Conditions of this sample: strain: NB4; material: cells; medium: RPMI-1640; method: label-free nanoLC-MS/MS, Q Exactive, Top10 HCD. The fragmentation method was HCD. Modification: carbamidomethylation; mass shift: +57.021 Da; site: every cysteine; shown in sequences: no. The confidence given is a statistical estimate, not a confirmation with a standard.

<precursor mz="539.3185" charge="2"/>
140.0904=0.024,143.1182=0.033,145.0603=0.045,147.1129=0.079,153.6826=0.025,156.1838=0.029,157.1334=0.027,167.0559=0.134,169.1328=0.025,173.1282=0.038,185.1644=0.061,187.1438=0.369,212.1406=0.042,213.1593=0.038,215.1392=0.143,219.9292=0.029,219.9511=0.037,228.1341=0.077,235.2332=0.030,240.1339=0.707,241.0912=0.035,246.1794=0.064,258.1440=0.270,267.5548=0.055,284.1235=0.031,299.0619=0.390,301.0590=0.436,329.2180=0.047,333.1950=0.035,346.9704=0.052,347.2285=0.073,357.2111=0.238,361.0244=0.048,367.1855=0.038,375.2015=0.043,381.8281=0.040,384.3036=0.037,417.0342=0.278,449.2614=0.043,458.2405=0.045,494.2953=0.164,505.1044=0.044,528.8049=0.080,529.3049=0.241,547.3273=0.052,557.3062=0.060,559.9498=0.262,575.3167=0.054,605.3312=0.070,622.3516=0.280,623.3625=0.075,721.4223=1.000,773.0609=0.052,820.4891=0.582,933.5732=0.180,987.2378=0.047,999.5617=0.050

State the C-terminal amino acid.
The residue is lysine (K).

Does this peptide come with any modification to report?
Yes, the peptide carries carbamylation on the N-terminus.

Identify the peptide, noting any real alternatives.
[+43.0058]-TLVVQFTVK (99%)

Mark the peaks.
145.0603 b(1), 147.1129 y(1), 185.1644 internal-LV-CO, 213.1593 internal-LV, 228.1341 internal-VQ, 240.1339 b(2)-H2O, 246.1794 y(2), 258.1440 b(2), 329.2180 a(3), 347.2285 y(3), 357.2111 b(3), 375.2015 internal-VQF, 494.2953 y(4), 605.3312 y(5)-NH3, 622.3516 y(5), 721.4223 y(6), 820.4891 y(7), 933.5732 y(8)

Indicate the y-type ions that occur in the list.
y1, y2, y3, y4, y5, y6, y7 and y8.